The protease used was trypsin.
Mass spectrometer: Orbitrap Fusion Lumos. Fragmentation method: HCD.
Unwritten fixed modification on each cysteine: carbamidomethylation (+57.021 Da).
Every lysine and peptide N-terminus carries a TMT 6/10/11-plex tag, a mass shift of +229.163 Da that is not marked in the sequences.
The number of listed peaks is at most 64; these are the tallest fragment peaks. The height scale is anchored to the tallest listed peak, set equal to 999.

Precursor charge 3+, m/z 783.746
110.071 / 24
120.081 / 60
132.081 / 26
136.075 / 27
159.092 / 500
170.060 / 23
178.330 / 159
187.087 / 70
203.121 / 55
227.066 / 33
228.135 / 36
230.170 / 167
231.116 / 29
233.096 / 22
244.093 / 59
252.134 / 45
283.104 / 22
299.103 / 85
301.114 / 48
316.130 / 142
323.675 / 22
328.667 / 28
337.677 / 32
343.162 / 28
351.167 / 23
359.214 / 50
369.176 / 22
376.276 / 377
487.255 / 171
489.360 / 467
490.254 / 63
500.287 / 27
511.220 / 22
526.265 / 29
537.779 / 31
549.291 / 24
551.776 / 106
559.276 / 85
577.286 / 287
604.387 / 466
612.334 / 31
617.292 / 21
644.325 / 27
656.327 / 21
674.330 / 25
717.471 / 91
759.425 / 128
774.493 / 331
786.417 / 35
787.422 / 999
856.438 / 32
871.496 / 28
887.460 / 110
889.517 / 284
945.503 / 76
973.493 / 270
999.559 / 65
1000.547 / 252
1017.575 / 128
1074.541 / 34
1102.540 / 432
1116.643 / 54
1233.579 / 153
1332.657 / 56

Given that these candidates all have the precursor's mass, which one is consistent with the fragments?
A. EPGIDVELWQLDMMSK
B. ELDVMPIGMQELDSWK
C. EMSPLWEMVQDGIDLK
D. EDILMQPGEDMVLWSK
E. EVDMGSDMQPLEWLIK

Option C. Ion matches (b and y): 2 for A, 2 for B, 17 for C, 2 for D and 3 for E.

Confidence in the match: 0.99
Annotated peaks:
ion	m/z
Imm-W	159.092
int(MV-CO)	203.121
int(VQ)	228.135
intact tag	230.170
int(MV)	231.116
int(QD)	244.093
int(QDG)	301.114
int(WE)	316.130
int(VQD)	343.162
b1	359.214
y1	376.276
y2	489.360
b2	490.254
y7-H2O^2	500.287
int(PLWE)	526.265
a3	549.291
b3-H2O	559.276
b3	577.286
y3	604.387
b4-H2O	656.327
b4	674.330
y4	717.471
a5	759.425
y5	774.493
b5	787.422
y6-H2O	871.496
y6	889.517
a6	945.503
b6	973.493
y7-H2O	999.559
y7-NH3	1000.547
y7	1017.575
b7	1102.540
y8	1116.643
b8	1233.579
b9	1332.657